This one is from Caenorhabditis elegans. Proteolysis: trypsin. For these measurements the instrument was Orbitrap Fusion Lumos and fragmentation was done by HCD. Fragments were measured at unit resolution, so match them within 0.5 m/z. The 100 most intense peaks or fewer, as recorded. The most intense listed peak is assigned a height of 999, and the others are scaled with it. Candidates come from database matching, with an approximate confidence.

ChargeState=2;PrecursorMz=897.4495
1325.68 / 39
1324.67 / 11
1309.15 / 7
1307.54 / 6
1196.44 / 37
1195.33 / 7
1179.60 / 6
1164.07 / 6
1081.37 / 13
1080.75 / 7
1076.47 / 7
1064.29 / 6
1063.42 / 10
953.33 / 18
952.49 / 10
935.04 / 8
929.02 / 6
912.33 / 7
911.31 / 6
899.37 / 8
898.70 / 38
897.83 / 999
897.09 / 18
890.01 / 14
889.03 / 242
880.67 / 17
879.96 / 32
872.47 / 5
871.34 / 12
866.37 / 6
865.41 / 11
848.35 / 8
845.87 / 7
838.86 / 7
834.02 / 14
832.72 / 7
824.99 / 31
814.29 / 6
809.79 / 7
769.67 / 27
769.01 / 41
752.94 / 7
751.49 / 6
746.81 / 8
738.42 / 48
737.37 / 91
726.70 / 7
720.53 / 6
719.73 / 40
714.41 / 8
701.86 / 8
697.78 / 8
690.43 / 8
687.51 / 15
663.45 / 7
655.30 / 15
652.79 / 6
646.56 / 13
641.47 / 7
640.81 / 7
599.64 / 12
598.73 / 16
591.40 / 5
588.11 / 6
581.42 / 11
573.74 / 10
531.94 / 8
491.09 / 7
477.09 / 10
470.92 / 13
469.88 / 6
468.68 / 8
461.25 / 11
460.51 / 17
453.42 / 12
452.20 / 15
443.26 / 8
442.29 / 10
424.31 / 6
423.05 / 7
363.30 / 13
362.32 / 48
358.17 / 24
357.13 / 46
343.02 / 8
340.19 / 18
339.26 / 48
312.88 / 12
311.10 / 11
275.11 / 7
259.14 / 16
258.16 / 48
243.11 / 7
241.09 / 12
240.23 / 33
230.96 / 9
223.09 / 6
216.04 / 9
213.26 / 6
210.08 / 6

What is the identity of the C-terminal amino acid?
Lysine, i.e. K.

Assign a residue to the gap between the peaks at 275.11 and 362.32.
The two peaks differ by 87.21; this matches serine (S), residue mass 87.03.

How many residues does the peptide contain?
The peptide is 15 residues long.

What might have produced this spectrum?
EQVLEDQSKPYDSKK 0.99

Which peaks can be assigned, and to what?
737.37 is y6, 738.42 is y6 isotope, 258.16 is b2, 362.32 is y3, 339.26 is b3-H2O, 357.13 is b3, 769.01 is y13^2, 719.73 is y12^2, 240.23 is b2-H2O, 452.20 is b4-H2O, 363.30 is y3 isotope, 581.42 is b5-H2O, 1324.67 is y11, 865.41 is y7, 442.29 is a4, 952.49 is y8, 714.41 is b6, 275.11 is y2, 912.33 is b8-NH3, 866.37 is y7 isotope